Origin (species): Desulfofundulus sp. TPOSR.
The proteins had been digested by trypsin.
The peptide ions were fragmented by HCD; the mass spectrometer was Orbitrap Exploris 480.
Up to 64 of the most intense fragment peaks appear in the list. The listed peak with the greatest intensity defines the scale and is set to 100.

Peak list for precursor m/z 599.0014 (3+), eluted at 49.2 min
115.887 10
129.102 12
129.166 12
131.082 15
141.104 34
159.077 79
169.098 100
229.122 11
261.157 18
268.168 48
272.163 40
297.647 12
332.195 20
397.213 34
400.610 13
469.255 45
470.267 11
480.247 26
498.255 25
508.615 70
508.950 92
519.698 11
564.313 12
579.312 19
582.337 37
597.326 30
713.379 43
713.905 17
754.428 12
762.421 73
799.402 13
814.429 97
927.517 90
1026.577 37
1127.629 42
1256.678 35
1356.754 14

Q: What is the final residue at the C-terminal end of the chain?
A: K (lysine).

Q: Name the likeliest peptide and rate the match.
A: TGLPAVETVLTMLHAGGK
Est. probability: 99%

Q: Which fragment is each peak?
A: 129.102 (y1-H2O), 131.082 (y3 2+), 141.104 (int PA-CO), 159.077 (b2), 169.098 (int PA), 229.122 (int VE), 261.157 (y3), 268.168 (int GLP), 272.163 (b3), 332.195 (y4), 397.213 (int PAVE), 469.255 (y5), 498.255 (int PAVET), 508.615 (y15 3+), 508.950 (y15 3+ isotope), 564.313 (y11 2+), 582.337 (y6), 597.326 (int PAVETV), 713.379 (y7), 762.421 (y15 2+), 814.429 (y8), 927.517 (y9), 1026.577 (y10), 1127.629 (y11), 1256.678 (y12)